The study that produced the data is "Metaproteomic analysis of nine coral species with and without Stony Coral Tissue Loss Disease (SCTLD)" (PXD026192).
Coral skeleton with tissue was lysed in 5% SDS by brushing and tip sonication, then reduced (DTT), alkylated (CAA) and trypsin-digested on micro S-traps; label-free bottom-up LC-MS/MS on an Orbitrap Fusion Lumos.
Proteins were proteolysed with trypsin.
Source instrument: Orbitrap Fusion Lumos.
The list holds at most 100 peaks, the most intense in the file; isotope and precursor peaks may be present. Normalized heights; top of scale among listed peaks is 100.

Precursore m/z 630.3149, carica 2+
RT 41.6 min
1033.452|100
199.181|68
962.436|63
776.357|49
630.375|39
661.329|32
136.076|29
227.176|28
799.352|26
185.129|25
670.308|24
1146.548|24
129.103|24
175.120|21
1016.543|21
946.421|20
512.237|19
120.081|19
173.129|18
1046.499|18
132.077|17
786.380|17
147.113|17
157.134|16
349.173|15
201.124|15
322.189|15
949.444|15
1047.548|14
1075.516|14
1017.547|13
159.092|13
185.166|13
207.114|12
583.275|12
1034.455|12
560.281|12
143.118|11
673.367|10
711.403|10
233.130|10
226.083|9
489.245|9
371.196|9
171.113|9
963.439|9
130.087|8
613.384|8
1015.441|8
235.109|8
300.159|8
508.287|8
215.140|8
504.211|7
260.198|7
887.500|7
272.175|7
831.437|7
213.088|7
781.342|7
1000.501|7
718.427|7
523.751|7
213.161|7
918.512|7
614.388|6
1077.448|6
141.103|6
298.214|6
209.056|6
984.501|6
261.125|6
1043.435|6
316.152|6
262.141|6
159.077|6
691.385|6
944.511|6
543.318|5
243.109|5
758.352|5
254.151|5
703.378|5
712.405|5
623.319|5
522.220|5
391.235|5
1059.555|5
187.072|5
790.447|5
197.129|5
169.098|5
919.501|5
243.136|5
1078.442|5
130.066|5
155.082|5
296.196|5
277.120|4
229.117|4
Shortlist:
1) ILSFESAYSDK | 0.99
Chemical formula: C57H86N12O20
Precursor neutral mass: 1258.615 Da
Order not shown by the fragments: none
Peak assignments:
y1: 147.113
y2: 262.141
y3: 349.173
y4: 512.237
y5: 583.275
y6: 670.308
y7: 799.352
y8: 946.421
y9: 1033.452
b2: 227.176
y1-H2O: 129.103
y1-NH3: 130.087
y7-H2O: 781.342
y9-H2O: 1015.441
b3-H2O: 296.196
a2: 199.181
immonium F: 120.081
immonium Y: 136.076
y9 M+1: 1034.455
Likely also present: LAIWDTAGQER, charge 2, m/z 630.33; its peaks: y1 175.120, b2 185.129, b3 298.214, y4 489.245, y5 560.281, y6 661.329, y7 776.357, y8 962.436, y9 1075.516